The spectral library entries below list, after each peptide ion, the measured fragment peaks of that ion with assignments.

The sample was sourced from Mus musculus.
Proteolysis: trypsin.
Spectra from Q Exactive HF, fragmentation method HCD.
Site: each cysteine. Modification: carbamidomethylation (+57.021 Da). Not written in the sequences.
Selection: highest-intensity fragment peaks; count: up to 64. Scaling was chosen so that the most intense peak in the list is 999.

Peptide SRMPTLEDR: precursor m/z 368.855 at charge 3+
110.072	90	?
112.087	54	imm R-NH3
115.022	41	?
115.087	83	?
116.071	117	?
120.081	290	?
123.989	85	?
129.103	233	?
130.065	97	?
130.087	82	?
132.081	147	?
136.076	385	?
146.060	186	?
147.113	89	?
158.093	256	y(1)-NH3
159.092	290	?
159.113	78	?
160.043	76	?
162.055	103	?
170.060	537	?
171.113	54	?
174.055	305	?
175.119	999	y(1)
176.020	69	?
185.092	48	?
187.108	63	?
190.050	100	?
192.015	49	?
209.104	49	?
215.140	44	internal TL
227.114	496	b(2)-NH3
229.130	140	?
240.135	58	?
244.141	573	b(2)
246.156	218	?
257.161	71	?
258.145	140	?
260.103	46	?
264.142	131	?
273.120	74	y(2)-NH3
275.172	55	?
276.135	63	?
289.134	78	?
290.146	365	y(2)
320.684	49	?
345.225	108	?
347.186	154	a(3)
375.181	393	b(3)
384.152	54	?
385.220	67	?
386.204	79	?
401.179	115	y(3)-H2O
419.189	479	y(3)
425.215	55	?
426.218	70	?
432.257	702	?
529.255	105	?
532.274	257	y(4)
545.288	148	a(5)
550.299	153	?
555.272	191	b(5)-H2O
573.284	188	b(5)
600.385	98	?
715.411	173	?
Certainty: 99%

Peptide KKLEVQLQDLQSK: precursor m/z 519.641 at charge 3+
110.072	326	?
120.081	535	?
129.066	152	?
129.103	999	b(2)^2
130.087	264	y(1)-NH3
133.043	492	?
136.076	340	?
139.087	138	?
143.118	212	?
147.113	304	y(1)
158.093	160	?
159.077	115	?
167.082	135	?
171.113	89	?
175.119	616	?
181.061	86	?
197.129	325	?
199.054	88	?
199.181	179	?
201.124	137	?
212.103	93	?
215.139	338	?
216.080	177	?
225.124	96	?
226.155	87	?
234.145	253	y(2)
237.135	123	?
243.134	98	?
244.129	87	?
244.166	317	?
247.108	88	?
264.084	92	?
264.135	226	?
281.051	92	?
299.062	151	?
307.143	114	?
341.218	386	?
345.177	99	y(3)-NH3
357.177	93	?
390.211	220	?
436.231	316	?
503.294	169	?
505.788	84	?
517.226	224	?
523.263	859	?
541.313	91	?
567.314	87	?
590.315	194	y(5)
602.315	100	?
612.299	84	?
620.279	142	?
630.311	271	?
638.291	630	?
666.359	229	?
701.348	175	y(6)-NH3
718.373	95	y(6)
751.321	92	?
769.331	341	?
795.405	161	?
812.497	101	?
814.445	172	?
831.460	130	y(7)
929.361	85	?
1010.569	105	?
Certainty: 99%

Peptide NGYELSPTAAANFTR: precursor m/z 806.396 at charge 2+
110.072	44	?
120.081	58	imm F
127.051	40	?
129.103	55	?
136.076	910	imm Y
144.077	73	a(2)
171.113	43	?
172.072	245	b(2)
175.119	124	y(1)
193.098	84	internal GY-CO
197.129	32	?
213.087	57	?
215.140	35	?
221.092	61	internal GY
225.124	35	?
240.135	37	?
244.166	47	?
259.140	33	y(2)-NH3
265.119	67	internal YE-CO
273.087	40	?
276.098	90	?
290.114	165	?
293.114	156	internal YE
303.304	36	?
307.141	52	a(3)
312.156	42	?
317.125	72	b(3)-H2O
318.109	118	b(3)-NH3
335.135	463	b(3)
341.182	49	internal PTAA
342.130	47	?
350.135	57	internal GYE
359.136	48	?
377.146	72	?
403.199	46	?
409.219	43	?
412.220	36	internal PTAAA
423.236	48	y(3)
425.168	42	?
446.169	44	b(4)-H2O
447.152	58	b(4)-NH3
464.178	113	b(4)
516.174	39	?
537.279	43	y(4)
608.318	68	y(5)
679.354	107	y(6)
693.339	40	?
722.333	43	?
750.390	62	y(7)
790.397	54	?
851.441	57	y(8)
852.439	63	y(8) M+1
930.479	48	y(9)-H2O
931.471	46	y(9)-NH3
948.492	743	y(9)
949.495	999	?
1006.519	35	?
1035.524	476	y(10)
1036.527	619	?
1131.595	35	?
1148.609	154	y(11)
1149.610	360	?
1277.653	79	y(12)
1278.655	198	?
Certainty: 99%